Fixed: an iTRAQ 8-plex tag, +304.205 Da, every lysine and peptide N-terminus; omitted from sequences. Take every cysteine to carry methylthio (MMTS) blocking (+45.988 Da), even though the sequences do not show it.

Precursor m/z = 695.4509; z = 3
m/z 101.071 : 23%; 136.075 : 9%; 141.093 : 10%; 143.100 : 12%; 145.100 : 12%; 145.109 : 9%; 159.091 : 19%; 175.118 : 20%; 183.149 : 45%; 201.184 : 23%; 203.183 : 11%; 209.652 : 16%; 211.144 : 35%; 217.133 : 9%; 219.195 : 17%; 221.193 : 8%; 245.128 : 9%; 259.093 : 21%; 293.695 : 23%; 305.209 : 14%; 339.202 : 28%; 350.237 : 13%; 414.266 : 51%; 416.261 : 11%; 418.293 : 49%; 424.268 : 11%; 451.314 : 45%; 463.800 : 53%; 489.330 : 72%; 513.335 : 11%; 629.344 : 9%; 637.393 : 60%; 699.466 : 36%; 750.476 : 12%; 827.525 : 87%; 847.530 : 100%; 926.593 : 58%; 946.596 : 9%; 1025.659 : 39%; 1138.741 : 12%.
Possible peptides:
  IAPIQVVIVPIWK	99%
Elemental formula: C88[13C]14H170N22[15N]2O21
Calculated monoisotopic mass: 2083.3383 Da
Mass error: -3.6 ppm
Measured neutral mass: 2083.331 Da
Stretches of unproven order: P3-I4
Fragment annotation:
m/z 451.314: y1
m/z 637.393: y2
m/z 750.476: y3
m/z 847.530: y4
m/z 424.268: y4++
m/z 946.596: y5
m/z 418.293: b1
m/z 489.330: b2
m/z 699.466: b4
m/z 827.525: b5
m/z 926.593: b6
m/z 1025.659: b7
m/z 1138.741: b8
m/z 183.149: internal PI-CO
m/z 211.144: internal PI
m/z 339.202: internal PIQ
m/z 101.071: imm(Q)
m/z 159.091: imm(W)
m/z 305.209: tag ion

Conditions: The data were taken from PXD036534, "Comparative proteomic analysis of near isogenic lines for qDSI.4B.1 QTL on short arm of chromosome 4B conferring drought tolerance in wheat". Source organism: Triticum aestivum. Flag leaf protein extracted in SDS buffer, chloroform/methanol precipitated, trypsin digested, reduced/alkylated (TCEP/MMTS), iTRAQ 8-plex labelled and pooled; high-pH C18 fractionation into 12 fractions; nanoLC C18 on Q Exactive HF, data-dependent MS/MS. Recorded for this sample: strain: near-isogenic line pair qDSI.4B.1-8; material: flag leaf; time: 7 days after anthesis; fraction: 8. Proteins were digested with trypsin. Instrument | Q Exactive HF.